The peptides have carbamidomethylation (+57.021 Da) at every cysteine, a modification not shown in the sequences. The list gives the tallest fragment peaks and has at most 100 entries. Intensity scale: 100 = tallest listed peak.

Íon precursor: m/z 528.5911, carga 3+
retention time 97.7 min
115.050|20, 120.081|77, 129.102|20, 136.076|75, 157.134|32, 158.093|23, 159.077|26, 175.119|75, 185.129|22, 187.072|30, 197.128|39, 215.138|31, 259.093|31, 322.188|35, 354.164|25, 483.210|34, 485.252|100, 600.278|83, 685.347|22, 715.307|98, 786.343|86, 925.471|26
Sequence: ELEELALADDYFR - 99%
PTMs: none; Formula: C71H106N16O25; Precursor error: -0.0 ppm; Share of listed intensity explained: 90%; Cleavages seen: 7 of 12; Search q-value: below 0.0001; Measured neutral mass: 1582.751 Da; Residues whose order the peaks leave open: E1-A6
Interpreted peaks: 485.252 -> y3, 715.307 -> y5, 786.343 -> y6, 600.278 -> y4, 120.081 -> immonium F, 175.119 -> y1, 136.076 -> immonium Y, 322.188 -> y2, 483.210 -> b4-H2O, 157.134 -> internal LA-CO, 215.138 -> a2, 259.093 -> internal EE, 187.072 -> internal AD, 159.077 -> internal AD-CO, 354.164 -> b3-H2O, 158.093 -> y1-NH3, 185.129 -> internal LA, 685.347 -> b6

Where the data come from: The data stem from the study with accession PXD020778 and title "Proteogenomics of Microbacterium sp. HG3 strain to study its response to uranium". The sample analysed here came from Microbacterium sp. Experimental condition: strain: HG3. Protein digestion was performed with trypsin. Instrument: Q Exactive HF.